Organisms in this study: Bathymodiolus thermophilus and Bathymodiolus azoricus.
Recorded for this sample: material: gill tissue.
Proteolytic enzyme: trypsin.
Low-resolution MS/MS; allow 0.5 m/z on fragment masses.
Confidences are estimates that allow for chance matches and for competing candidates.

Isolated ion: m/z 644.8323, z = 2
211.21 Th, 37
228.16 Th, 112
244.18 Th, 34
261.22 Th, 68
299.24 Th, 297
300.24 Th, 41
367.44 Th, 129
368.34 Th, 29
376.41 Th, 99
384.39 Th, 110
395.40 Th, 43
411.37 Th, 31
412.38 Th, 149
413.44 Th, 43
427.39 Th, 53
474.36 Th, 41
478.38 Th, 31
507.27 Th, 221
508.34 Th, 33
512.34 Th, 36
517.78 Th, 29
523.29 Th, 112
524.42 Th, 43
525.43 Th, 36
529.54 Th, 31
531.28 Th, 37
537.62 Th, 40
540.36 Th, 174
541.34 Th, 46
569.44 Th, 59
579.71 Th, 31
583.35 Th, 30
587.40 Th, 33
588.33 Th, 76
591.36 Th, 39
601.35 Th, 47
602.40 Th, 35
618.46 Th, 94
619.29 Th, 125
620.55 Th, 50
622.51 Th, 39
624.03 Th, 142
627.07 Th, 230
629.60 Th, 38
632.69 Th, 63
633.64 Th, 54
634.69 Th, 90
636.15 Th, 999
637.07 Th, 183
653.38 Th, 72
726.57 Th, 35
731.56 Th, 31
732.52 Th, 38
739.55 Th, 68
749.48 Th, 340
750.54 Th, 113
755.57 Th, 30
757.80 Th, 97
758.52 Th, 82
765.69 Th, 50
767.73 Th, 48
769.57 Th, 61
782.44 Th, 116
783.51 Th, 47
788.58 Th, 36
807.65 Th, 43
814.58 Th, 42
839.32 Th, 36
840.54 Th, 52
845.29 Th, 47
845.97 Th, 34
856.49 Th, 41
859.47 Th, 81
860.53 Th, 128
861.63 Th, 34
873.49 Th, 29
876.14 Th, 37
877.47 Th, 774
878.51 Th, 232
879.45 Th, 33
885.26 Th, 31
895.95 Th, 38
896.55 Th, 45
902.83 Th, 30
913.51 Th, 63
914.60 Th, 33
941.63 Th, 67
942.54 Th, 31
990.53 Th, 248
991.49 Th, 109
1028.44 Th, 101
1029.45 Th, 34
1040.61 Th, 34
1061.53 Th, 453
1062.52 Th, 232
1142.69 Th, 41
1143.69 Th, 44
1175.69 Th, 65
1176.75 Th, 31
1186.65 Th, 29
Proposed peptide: INAIQIEMDNK
Reliability: confident, 99%
Precursor error: +0.6 ppm; Bonds covered: 10 of 10; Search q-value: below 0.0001; Measured neutral mass: 1287.650 Da; Order taken from the database: none
What each peak is: 261.22 = y2, 376.41 = y3, 507.27 = y4, 749.48 = y6, 877.47 = y7, 990.53 = y8, 1061.53 = y9, 1175.69 = y10, 228.16 = b2, 299.24 = b3, 412.38 = b4, 540.36 = b5, 653.38 = b6, 782.44 = b7, 913.51 = b8, 1028.44 = b9, 1142.69 = b10, 244.18 = y2-NH3, 619.29 = y5-NH3, 859.47 = y7-H2O, 211.21 = b2-NH3, 523.29 = b5-NH3, 896.55 = b8-NH3, 384.39 = a4, 512.34 = a5, 636.15 = precursor-H2O++, 413.44 = b4 M+1, 508.34 = y4 M+1, 524.42 = b5-NH3 M+1, 541.34 = b5 M+1, 750.54 = y6 M+1, 783.51 = b7 M+1, 878.51 = y7 M+1, 914.60 = b8 M+1, 991.49 = y8 M+1, 1029.45 = b9 M+1, 1062.52 = y9 M+1, 1176.75 = y10 M+1